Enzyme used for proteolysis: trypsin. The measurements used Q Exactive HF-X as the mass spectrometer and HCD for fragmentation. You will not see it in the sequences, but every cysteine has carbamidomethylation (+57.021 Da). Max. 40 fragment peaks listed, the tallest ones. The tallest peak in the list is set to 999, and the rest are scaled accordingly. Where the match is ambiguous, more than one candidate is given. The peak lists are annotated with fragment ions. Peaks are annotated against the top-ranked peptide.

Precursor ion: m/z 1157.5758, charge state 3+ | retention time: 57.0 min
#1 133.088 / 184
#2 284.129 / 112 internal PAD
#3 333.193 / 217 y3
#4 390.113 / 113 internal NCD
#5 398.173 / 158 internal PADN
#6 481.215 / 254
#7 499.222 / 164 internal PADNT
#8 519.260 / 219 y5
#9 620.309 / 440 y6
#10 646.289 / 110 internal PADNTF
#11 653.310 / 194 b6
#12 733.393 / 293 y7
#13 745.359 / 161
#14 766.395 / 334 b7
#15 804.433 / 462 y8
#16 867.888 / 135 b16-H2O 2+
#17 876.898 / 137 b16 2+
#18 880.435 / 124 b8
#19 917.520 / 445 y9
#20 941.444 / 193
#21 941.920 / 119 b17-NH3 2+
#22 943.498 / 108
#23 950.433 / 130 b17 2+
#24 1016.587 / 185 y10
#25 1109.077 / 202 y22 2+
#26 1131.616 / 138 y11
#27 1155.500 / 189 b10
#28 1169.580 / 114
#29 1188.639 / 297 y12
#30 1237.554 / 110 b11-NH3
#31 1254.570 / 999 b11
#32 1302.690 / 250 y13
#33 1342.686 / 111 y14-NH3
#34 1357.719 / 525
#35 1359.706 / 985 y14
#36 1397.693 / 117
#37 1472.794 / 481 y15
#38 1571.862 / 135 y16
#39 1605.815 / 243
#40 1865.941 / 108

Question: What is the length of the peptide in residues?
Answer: 33 residues in total.

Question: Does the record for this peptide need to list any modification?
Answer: None.

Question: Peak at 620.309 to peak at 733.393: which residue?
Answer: Gap of 113.084 observed, consistent with residue mass 113.084 for leucine or isoleucine (L/I).

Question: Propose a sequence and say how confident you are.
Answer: SHQQTAINCDVPADNTFVLGNGDVLALTADSAR (confidence 0.99)

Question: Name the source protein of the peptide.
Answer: Ribonuclease J (rnjA, A0A1D2KE14, Brochothrix thermosphacta), residues 398 to 430.